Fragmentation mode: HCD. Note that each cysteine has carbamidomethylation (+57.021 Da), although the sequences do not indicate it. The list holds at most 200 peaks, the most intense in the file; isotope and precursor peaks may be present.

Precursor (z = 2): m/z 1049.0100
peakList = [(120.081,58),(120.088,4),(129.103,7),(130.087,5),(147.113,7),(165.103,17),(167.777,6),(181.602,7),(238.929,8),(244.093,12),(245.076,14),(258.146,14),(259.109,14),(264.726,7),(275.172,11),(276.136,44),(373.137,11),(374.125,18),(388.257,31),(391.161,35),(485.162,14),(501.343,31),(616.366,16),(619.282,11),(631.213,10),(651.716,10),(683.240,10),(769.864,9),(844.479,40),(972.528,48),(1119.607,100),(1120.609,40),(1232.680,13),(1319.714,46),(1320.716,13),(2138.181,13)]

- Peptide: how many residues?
  17 residues long.

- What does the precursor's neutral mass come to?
  From (m/z − 1.00728) × 2 we get 2096.005 Da.

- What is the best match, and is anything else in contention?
  FQDEEESLFQDIDLLQK - almost certain

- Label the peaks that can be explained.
  imm. F at 120.081; y1-H2O at 129.103; y1-NH3 at 130.087; y1 at 147.113; int(QD) at 244.093; int(DE) at 245.076; y2-NH3 at 258.146; b2-NH3 at 259.109; y2 at 275.172; b2 at 276.136; int(QDE) at 373.137; y3 at 388.257; b3 at 391.161; y4 at 501.343; y5 at 616.366; y7 at 844.479; y8 at 972.528; y9 at 1119.607; y9 isotope at 1120.609; y10 at 1232.680; y11 at 1319.714; y11 isotope at 1320.716

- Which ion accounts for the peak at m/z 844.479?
  The ion y7 accounts for m/z 844.479: the last 7 residues (DIDLLQK), charge 1+.

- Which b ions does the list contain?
  b2 and b3.

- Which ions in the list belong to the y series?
  y1, y2, y3, y4, y5, y7, y8, y9, y10 and y11.

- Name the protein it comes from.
  Meiotic recombination protein DMC1/LIM15 homolog (DMC1, Q14565), residues 13 to 29.